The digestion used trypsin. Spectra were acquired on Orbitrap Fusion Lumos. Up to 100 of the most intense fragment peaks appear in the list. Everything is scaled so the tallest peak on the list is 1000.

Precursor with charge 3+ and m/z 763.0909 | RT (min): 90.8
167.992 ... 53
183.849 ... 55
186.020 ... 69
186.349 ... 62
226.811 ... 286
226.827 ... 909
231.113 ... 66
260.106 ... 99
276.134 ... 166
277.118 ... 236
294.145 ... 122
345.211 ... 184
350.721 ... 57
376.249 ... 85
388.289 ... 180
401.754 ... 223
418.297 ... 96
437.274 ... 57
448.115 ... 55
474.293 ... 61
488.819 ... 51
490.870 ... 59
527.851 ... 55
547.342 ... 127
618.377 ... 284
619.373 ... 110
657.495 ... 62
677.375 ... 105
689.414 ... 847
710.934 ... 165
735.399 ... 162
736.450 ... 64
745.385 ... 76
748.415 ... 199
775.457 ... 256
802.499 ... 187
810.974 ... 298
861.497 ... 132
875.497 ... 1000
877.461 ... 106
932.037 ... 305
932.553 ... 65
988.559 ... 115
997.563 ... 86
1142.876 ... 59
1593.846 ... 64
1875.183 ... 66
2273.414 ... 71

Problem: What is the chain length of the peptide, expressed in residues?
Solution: Length: 15 residues.

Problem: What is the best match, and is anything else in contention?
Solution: [TMTpro]-IEAALADK[TMTpro]EAELMQF - 0.99

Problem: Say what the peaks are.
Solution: 294.145 y2, 418.297 b1, 547.342 b2, 618.377 b3, 689.414 b4, 802.499 b5, 988.559 b7, 710.934 b8^2, 775.457 b9^2, 810.974 b10^2, 875.497 b11^2, 932.037 b12^2, 997.563 b13^2, 276.134 y2-18, 277.118 y2-17, 260.106 int MQ, 619.373 int ADK[TMTpro], 677.375 int DK[TMTpro]E, 748.415 int ADK[TMTpro]E

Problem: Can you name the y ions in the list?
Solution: y2.